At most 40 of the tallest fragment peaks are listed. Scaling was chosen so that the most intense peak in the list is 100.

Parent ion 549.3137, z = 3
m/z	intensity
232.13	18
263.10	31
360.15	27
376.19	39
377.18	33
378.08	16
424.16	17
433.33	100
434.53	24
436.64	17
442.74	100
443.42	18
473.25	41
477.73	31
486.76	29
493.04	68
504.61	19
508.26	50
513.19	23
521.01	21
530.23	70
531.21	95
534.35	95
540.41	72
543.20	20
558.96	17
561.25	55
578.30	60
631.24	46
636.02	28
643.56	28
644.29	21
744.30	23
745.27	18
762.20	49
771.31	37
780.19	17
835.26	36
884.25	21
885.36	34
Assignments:
m/z 232.13: y2 +GR
m/z 360.15: y3 +Q
m/z 473.25: y4 +L
m/z 530.23: y5 +G
m/z 631.24: y6 +T
m/z 762.20: y7 +M
m/z 771.31: b6
m/z 442.74: b7++ +I
m/z 508.26: b8++ +M
m/z 558.96: b9++ +T
m/z 644.29: b11++ +GL
m/z 513.19: y5-NH3
m/z 744.30: y7-H2O
m/z 578.30: b10-H2O++
First choice: [+229.1629]-GNVASLIMTGLQGR (99%)
PTMs: a TMT 6/10/11-plex tag on the N-terminus; Elemental formula: C67[13C]4H125N20[15N]O21S; Theoretical neutral mass: 1644.9184 Da; Precursor mass error: +0.5 ppm; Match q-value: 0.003; From protein: Plexin-A2 (PLXNA2, O75051); Location: 1384-1397; Precursor neutral mass: 1644.919 Da; Stretches of unproven order: G1-L6, G13-R14

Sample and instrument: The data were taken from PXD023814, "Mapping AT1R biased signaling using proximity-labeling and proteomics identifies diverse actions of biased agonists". The biological material was derived from Homo sapiens. Sample conditions: material: cells (streptavidin-enriched proximity-labeled proteins); genotype: doxycycline-inducible AT1R-APEX overexpression; extract: biotin-streptavidin enrichment; method: TMT multiplexed labeling, Orbitrap. Peptides were produced with trypsin as the protease. Fragmentation by CID. MS2 resolution: low (0.5 m/z tolerance).